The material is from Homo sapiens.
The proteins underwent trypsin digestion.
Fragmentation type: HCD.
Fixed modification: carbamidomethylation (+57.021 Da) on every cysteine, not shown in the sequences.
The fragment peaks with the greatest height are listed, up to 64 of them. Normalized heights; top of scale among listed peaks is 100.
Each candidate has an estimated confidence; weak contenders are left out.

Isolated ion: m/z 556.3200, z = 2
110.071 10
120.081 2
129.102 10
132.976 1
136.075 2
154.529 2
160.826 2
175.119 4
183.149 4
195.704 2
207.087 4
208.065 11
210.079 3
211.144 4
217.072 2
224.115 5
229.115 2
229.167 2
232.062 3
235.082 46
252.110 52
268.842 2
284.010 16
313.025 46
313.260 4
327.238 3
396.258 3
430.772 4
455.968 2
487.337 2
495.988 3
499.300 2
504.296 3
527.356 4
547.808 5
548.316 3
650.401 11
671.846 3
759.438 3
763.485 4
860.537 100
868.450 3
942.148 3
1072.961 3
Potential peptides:
  NHPLYALKR (fairly confident)
Formula: C51H82N16O12; Explained intensity: 63%; Cleavages seen: 6 of 8; Taxon: Homo sapiens; Measured neutral mass: 1110.625 Da; Order taken from the database: A6-K8
Identified fragments: immonium H (110.071) | immonium Y (136.075) | y1 (175.119) | int(PL-CO) (183.149) | int(PL) (211.144) | a2 (224.115) | b2-NH3 (235.082) | b2 (252.110) | y7(2+) (430.772) | y4 (487.337) | y8(2+) (499.300) | parent-NH3(2+) (547.808) | y5 (650.401) | y6 (763.485) | y7 (860.537)